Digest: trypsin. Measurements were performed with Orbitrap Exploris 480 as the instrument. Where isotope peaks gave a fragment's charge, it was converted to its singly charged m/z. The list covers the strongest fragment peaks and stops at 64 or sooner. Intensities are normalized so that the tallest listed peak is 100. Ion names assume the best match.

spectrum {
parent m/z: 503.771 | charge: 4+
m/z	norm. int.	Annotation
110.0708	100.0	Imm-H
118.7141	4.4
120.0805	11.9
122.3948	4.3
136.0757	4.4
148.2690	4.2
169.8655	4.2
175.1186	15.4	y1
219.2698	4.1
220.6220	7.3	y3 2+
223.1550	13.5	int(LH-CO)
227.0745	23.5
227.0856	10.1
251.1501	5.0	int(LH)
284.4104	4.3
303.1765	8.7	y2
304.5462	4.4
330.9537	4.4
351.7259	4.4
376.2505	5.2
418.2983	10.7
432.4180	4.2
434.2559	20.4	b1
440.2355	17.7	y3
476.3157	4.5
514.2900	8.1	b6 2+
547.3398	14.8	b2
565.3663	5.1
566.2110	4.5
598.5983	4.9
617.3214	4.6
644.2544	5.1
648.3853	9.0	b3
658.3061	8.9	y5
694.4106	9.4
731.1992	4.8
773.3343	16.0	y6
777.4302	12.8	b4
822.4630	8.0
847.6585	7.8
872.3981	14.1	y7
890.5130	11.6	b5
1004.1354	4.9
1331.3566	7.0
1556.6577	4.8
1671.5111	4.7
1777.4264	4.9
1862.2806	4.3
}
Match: [TMTpro]-ELTELHIVDSMHQR
P(correct): 99%
Calculated monoisotopic mass: 2011.0481 Da; Matched intensity: 59%; Backbone bonds with an ion: 12 of 13; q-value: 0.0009; Residues the ladder does not order: S10-M11